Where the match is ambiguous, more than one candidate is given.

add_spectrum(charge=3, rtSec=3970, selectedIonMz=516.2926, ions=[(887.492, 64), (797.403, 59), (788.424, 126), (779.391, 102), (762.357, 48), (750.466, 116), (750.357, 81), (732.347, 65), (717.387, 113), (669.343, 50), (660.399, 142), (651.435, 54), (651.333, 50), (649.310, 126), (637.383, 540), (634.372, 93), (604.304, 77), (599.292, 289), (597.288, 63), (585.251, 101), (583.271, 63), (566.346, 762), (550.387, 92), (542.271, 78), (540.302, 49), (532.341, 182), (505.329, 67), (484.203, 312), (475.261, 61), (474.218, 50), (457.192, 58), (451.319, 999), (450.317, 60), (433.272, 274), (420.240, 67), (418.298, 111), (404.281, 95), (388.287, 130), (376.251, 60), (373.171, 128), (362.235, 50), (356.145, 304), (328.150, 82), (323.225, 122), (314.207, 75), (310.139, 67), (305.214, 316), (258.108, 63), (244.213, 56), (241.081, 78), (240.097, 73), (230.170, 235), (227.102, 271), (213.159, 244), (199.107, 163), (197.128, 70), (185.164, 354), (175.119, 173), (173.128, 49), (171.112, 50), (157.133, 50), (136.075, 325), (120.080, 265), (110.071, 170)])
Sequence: VLTPEEQLADK(+304.21) (confidence 0.99)
PTMs: a TMTpro tag on K11 | Formula: C62[13C]7H116N14[15N]2O23 | Calculated monoisotopic mass: 1545.8575 Da | Share of listed intensity explained: 47% | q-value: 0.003 | Neutral mass: 1545.856 Da | Residues the ladder does not order: V1-L2, P4-E5
Explained peaks: 451.319: y1, 566.346: y2, 637.383: y3, 185.164: a2, 305.214: intact tag, 484.203: int. PEEQ, 356.145: int. PEE, 213.159: b2, 750.466: y4, 779.391: b7-H2O, 328.150: int. TPE, 314.207: b3, 310.139: int. TPE-H2O, 597.288: int. PEEQL, 797.403: b7, 457.192: int. TPEE, 651.333: b6-H2O, 669.343: b6, 540.302: b5

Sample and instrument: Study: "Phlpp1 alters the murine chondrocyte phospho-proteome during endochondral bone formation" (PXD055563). Sample from Mus musculus. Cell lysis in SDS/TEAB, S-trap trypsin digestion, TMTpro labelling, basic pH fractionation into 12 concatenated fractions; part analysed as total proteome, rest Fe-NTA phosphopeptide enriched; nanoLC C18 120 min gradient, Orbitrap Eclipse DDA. The sample: material: chondrocytes; extract: total protein (unenriched); fraction: 12. Peptides were generated by digestion with trypsin.